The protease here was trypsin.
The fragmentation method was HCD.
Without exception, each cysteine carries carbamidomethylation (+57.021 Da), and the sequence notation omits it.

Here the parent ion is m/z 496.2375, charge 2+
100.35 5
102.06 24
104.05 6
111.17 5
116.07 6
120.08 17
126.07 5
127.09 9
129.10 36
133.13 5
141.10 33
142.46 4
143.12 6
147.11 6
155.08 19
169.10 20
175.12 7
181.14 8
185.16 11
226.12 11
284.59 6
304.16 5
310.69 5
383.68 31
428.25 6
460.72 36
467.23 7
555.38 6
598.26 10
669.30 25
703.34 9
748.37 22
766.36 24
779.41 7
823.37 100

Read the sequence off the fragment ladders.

The neutral mass is 990.460 Da for the 2+ precursor at m/z 496.2375.

Reading from the C-terminal end, the y series starts at water plus a proton (19.018):
y1 175.12: +156.10 = R
y2 304.16: +129.04 = E
y3 467.23: +163.07 = Y
y4 598.26: +131.03 = M
y5 669.30: +71.04 = A
y6 766.36: +97.06 = P
y7 823.37: +57.01 = G
Last y ion to MH+: 168.10 = a gap that could be A + P

The b series is read from the N-terminus and starts from a proton (1.007):
b2 169.10: +168.09 = a gap that could be A + P
b3 226.12: +57.02 = G

Reading, N- to C-terminus: [gap 168.09]GPAMYER (unresolved stretches are given as masses).

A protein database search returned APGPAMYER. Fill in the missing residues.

The gap of 168.09 is AP, calculated 168.090.
Whole peptide: calculated 990.459 Da, measured 990.460.

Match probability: 99%
Peaks accounted for: 175.12 = y1; 304.16 = y2; 467.23 = y3; 598.26 = y4; 669.30 = y5; 766.36 = y6; 383.68 = y6 2+; 823.37 = y7; 460.72 = y8 2+; 169.10 = b2; 226.12 = b3; 141.10 = a2; 127.09 = int. PG-CO; 155.08 = int. PG; 102.06 = immonium E; 104.05 = immonium M